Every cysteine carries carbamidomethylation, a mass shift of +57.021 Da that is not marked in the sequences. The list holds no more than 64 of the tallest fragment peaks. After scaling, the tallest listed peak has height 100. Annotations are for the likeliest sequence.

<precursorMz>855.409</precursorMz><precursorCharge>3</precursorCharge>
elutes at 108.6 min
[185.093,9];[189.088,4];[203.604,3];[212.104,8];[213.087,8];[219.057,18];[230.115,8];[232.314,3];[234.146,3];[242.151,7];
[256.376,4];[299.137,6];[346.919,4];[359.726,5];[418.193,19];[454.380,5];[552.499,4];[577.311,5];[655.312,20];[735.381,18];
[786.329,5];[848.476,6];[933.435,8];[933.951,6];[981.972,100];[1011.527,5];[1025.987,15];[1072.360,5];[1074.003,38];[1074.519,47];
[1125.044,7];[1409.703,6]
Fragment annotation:
577.311 → y5
735.381 → y7
848.476 → y8
1011.527 → y9
1409.703 → y12
933.435 → y16++
981.972 → y17++
1074.003 → y19++
189.088 → b2
418.193 → b4
299.137 → b3-H2O
185.093 → int(PS)
212.104 → int(TQ-H2O)
230.115 → int(TQ)
Suggested sequence: STQTPSPPCQAFNHYLSAMASIR
Estimated confidence: strong
Runners-up: nothing close
Mods: only the fixed ones
Elemental formula: C110H170N32O35S2
Share of listed intensity explained: 59%
Backbone bonds with an ion: 9 of 22
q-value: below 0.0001
Residues the ladder does not order: S1-T2, Q3-T4, P5-S6, P8-A11, F12-H14, S17-A18, M19-R23

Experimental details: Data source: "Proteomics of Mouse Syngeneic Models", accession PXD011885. Origin (species): Mus musculus. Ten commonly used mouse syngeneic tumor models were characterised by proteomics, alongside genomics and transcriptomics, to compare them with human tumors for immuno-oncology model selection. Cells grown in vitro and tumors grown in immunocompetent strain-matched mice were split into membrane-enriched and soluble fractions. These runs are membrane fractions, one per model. The sample: strain: A20; tumor type: B cell lymphoma; extract: membrane-enriched fraction. Digest: trypsin. The measurements used Q Exactive as the mass spectrometer and HCD for fragmentation.